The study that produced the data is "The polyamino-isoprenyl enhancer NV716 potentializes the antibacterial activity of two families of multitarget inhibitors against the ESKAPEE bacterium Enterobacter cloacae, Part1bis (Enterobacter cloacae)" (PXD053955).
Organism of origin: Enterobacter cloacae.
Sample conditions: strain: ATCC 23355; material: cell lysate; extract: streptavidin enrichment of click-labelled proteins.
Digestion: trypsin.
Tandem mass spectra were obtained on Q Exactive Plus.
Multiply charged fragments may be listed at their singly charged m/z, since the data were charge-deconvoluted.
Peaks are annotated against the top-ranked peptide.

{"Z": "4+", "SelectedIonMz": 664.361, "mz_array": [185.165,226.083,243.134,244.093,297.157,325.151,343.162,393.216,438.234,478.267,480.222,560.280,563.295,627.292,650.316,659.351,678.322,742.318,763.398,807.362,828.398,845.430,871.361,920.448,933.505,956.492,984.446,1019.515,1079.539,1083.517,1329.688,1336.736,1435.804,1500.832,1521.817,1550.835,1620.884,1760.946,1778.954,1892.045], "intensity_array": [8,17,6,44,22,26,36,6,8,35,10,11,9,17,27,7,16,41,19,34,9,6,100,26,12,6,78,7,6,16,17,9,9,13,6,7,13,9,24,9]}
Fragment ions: y_4 478.267, y_6 650.316, y_7 763.398, b_7 828.398, y_9 933.505, b_8 956.492, b_12 1336.736, b_13 1435.804, b_16 1620.884, b_18-18 1760.946, b_18 1778.954, b_19 1892.045
Sequence: RFQMAGHKPVALVGGATGLIGDPSFK
Assignment confidence: 90%
Bonds covered: 10 of 25; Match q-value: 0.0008; Protein match: Tyrosine--tRNA ligase (tyrS, A0AB37VG51); Location: 60-85; Stretches of unproven order: R1-H7, P9-L12, G14-A16, G21-D22, P23-K26